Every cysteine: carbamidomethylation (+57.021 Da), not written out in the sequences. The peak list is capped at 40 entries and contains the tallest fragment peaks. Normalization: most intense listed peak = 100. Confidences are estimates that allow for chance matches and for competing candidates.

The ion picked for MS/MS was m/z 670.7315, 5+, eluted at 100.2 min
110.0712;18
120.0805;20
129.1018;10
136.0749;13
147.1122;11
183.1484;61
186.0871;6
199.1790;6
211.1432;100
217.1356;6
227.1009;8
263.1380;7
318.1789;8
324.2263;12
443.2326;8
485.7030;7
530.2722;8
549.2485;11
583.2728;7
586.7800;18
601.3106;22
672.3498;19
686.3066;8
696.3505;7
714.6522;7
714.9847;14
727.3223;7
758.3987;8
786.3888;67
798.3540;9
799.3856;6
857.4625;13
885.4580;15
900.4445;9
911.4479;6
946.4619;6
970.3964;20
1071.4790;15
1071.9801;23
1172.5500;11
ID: RLMEAANVPLIPGYHGTNQDPEFLHSEADK
Estimated confidence: 0.90
Other candidates: n/a
Modified residues: none
Molecular formula: C147H225N41O47S
Calculated monoisotopic mass: 3348.6197 Da
Precursor neutral mass: 3348.621 Da
Order not shown by the fragments: R1-E4, P9-I11, P12-D20, P21-E22, S26-D29
Interpreted peaks: 211.1432 [int. PL], 786.3888 [b_7], 183.1484 [int. PL-CO], 1071.9801 [y_19²⁺ 13C], 601.3106 [b_5], 120.0805 [immonium F], 672.3498 [b_6], 110.0712 [immonium H], 586.7800 [y_10²⁺], 1071.4790 [y_19²⁺], 885.4580 [b_8], 714.9847 [y_19³⁺ 13C], 857.4625 [a_8], 136.0749 [immonium Y], 324.2263 [int. PLI], 1172.5500 [y_10], 549.2485 [y_5], 147.1122 [y_1], 129.1018 [y_1-H2O], 758.3987 [a_7], 686.3066 [y_6], 227.1009 [int. PE], 530.2722 [b_4], 443.2326 [b_8²⁺], 714.6522 [y_19³⁺], 799.3856 [y_7], 186.0871 [int. AN], 946.4619 [y_8]

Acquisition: Peptides were produced with trypsin as the protease. The mass spectrometer used was Q Exactive, with HCD as the fragmentation method.